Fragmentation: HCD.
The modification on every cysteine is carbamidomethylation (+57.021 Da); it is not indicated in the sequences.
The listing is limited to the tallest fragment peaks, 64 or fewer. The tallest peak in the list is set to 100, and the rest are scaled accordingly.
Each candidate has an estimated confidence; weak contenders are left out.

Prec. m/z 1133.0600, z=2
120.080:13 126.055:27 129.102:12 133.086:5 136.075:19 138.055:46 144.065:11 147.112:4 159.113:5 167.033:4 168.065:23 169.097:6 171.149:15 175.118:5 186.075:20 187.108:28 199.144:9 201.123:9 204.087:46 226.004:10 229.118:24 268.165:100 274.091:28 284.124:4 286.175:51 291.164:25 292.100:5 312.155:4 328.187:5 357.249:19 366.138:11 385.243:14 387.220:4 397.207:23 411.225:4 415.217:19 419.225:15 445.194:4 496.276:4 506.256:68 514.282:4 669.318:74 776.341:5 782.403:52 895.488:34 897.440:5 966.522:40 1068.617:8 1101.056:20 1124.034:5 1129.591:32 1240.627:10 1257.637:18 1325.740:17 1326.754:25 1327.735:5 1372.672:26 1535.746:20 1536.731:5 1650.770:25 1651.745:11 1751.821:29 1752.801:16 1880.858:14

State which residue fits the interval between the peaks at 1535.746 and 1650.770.
Observed 115.024, residue mass 115.027, matched to aspartate (D).

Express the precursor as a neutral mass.
2264.105 Da; that is (m/z − 1.00728) times 2.

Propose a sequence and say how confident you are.
VSVVETDYDQYALLYSQGSK
Est. probability: 0.90

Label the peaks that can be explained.
mz,ion
147.11,y1+
291.16,y3+
419.23,y4+
506.26,y5+
669.32,y6+
782.40,y7+
895.49,y8+
966.52,y9+
1129.59,y10+
1257.64,y11+
1372.67,y12+
1535.75,y13+
1650.77,y14+
1751.82,y15+
1880.86,y16+
187.11,b2+
286.18,b3+
385.24,b4+
514.28,b5+
129.10,y1-H2O+
1240.63,y11-NH3+
169.10,b2-H2O+
268.17,b3-H2O+
496.28,b5-H2O+
159.11,a2+
357.25,a4+
1124.03,precursor-H2O++
171.15,VV-CO internal
199.14,VV internal
201.12,VE-CO internal
229.12,VE internal
328.19,VVE internal
415.22,SVVE internal
445.19,VETD internal
136.08,imm(Y)

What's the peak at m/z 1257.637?
That peak, m/z 1257.637, is y11+: the last 11 residues (QYALLYSQGSK), charge 1+.

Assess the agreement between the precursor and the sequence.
+9.1 ppm, based on a calculated m/z of 1133.0497.

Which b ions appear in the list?
b2, b3, b4 and b5.

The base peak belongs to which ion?
Ion b3-H2O+ is the peak at m/z 268.165: the first 3 residues (VSV), charge 1+ after loss of water.